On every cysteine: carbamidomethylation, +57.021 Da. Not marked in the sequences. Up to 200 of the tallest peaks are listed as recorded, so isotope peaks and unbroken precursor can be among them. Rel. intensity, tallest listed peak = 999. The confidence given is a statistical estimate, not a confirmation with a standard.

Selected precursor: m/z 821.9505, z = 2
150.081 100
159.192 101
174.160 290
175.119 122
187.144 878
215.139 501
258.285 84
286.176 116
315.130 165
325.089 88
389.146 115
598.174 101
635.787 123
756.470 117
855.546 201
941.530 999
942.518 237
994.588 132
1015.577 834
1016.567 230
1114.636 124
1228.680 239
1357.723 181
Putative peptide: TLAENVCVQNLLLR
Confidence: 0.99
Runners-up: none found
PTMs: only the fixed ones; Chemical formula: C70H123N21O22S; Calculated mass: 1641.8872 Da; Intensity explained: 57%; Bonds covered: 8 of 13; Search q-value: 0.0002; Protein match: Exportin-2 (xpo-2, Q965V4); Measured neutral mass: 1641.886 Da; Residues the ladder does not order: T1-L2, Q9-L13
Annotation: 175.119: y1, 187.144: a2, 215.139: b2, 286.176: b3, 315.130: int. AEN, 756.470: y6, 855.546: y7, 1015.577: y8, 1114.636: y9, 1228.680: y10, 1357.723: y11

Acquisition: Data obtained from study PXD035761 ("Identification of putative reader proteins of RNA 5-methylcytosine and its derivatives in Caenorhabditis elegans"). Biological source: Caenorhabditis elegans. Sample conditions: material: whole worm lysate, RNA bait pulldown; time: gravid adult; medium: NGM plates with E. coli HB101. Peptides were produced with trypsin as the protease. Data acquired on Q Exactive. Multiply charged fragments may be listed at their singly charged m/z, since the data were charge-deconvoluted.